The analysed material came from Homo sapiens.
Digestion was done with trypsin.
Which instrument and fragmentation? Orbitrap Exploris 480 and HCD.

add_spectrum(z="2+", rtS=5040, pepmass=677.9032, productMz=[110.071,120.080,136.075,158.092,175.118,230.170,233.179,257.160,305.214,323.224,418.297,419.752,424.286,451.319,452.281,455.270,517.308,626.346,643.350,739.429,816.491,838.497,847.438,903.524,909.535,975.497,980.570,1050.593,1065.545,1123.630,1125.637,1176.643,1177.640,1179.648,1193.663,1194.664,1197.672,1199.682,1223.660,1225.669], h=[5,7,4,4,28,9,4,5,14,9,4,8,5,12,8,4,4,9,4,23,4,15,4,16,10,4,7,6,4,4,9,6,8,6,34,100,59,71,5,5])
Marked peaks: 175.12 -> y1 +R, 517.31 -> y5, 816.49 -> y8 +SLV, 903.52 -> y9 +S, 452.28 -> b1 +[TMTpro]-F, 626.35 -> b3 +SS, 739.43 -> b4 +L, 838.50 -> b5 +V, 909.54 -> b6 +A, 980.57 -> b7 +A, 158.09 -> y1-NH3, 257.16 -> y2-NH3, 424.29 -> a1, 120.08 -> Imm-F, 305.21 -> whole tag
Candidate peptides:
  [TMTpro]-FSSLVAATVR (prob. 99%)
Modifications: a TMTpro tag on the N-terminus
Theoretical neutral mass: 1353.7941 Da
Taxon: Homo sapiens
Observed mass: 1353.792 Da
Order taken from the database: T8-V9